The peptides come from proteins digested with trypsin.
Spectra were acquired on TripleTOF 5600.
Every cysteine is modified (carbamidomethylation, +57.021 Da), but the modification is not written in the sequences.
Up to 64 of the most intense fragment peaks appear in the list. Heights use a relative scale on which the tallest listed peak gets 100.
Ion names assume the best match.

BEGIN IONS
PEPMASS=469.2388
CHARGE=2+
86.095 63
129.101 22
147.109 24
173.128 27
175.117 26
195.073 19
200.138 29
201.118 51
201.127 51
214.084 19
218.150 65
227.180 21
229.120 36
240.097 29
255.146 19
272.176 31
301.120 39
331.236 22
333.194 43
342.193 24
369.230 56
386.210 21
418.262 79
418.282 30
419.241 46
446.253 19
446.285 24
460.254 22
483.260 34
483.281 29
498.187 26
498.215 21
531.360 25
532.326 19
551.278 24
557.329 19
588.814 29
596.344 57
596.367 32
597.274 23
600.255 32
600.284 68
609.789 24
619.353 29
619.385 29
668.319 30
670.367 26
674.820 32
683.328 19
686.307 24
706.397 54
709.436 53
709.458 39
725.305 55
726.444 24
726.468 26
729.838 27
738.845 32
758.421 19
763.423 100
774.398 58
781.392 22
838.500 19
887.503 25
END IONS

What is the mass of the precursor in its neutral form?
936.463 Da, the result of (m/z minus 1.00728) times 2.

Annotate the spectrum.
175.117 = y1; 272.176 = y2; 419.241 = y3; 532.326 = y4; 619.353 = y5; 706.397 = y6; 763.423 = y7; 255.146 = y2-NH3; 214.084 = b3-H2O; 301.120 = b4-H2O; 86.095 = imm L/I

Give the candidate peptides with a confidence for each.
SSGSSLFPR
P(correct): 99%

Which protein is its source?
PAXIP1-associated glutamate-rich protein 1 (PAGR1, Q9BTK6), residues 242 to 250.

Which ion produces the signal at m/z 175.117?
That peak, m/z 175.117, is y1: the last residue (R), charge 1+.